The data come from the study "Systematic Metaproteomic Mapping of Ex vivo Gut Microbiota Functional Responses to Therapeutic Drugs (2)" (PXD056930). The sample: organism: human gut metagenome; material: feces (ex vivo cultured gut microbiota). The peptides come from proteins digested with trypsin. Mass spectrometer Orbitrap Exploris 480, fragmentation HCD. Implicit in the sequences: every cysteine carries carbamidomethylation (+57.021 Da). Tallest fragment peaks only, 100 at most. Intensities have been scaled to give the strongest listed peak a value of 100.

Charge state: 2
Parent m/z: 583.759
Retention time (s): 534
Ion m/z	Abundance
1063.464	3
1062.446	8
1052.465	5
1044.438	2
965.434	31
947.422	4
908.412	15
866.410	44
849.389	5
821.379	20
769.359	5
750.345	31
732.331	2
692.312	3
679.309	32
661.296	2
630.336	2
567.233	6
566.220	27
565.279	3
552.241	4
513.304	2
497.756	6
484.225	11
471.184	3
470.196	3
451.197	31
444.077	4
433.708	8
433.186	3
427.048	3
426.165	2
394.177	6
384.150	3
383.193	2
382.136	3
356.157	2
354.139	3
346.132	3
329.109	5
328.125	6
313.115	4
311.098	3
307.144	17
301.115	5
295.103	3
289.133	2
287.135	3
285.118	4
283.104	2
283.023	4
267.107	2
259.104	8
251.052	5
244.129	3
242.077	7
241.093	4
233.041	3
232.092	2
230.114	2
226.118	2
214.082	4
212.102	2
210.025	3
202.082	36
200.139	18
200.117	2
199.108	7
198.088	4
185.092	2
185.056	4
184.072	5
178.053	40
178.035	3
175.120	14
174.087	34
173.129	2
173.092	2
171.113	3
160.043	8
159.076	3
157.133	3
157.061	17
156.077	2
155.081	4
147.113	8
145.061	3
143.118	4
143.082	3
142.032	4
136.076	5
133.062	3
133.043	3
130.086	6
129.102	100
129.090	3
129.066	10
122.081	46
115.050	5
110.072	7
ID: NSGSAALDGSCK
Confidence in the match: 0.99
Elemental formula: C44H75N15O20S; Calculated mass: 1165.5034 Da; Intensity explained: 55%; Cleavages seen: 11 of 11
Fragment ions: y1-H2O at 129.102, b2 at 202.082, a2 at 174.087, y6 at 679.309, y7 at 750.345, y4 at 451.197, y10 at 965.434, y5 at 566.220, y8 at 821.379, y2 at 307.144, y9 at 908.412, y1 at 147.113, b3 at 259.104, b3-NH3 at 242.077, y3 at 394.177, b4-H2O at 328.125, y1-NH3 at 130.086, b4-NH3 at 329.109, y11 at 1052.465, b2-H2O at 184.072, y10-H2O at 947.422, b2-NH3 at 185.056, int. SGS-H2O at 214.082, b3-H2O at 241.093, int. GSAA at 287.135, int. SG at 145.061, int. SA at 159.076, b4 at 346.132, int. AA at 143.082, b6-NH3 at 471.184, imm(C(cam)) at 133.043, b6-H2O at 470.196, y4-H2O at 433.186, y6-H2O at 661.296, int. SAA at 230.114, y7-H2O at 732.331, int. SGS at 232.092, y2-H2O at 289.133, int. SAA-H2O at 212.102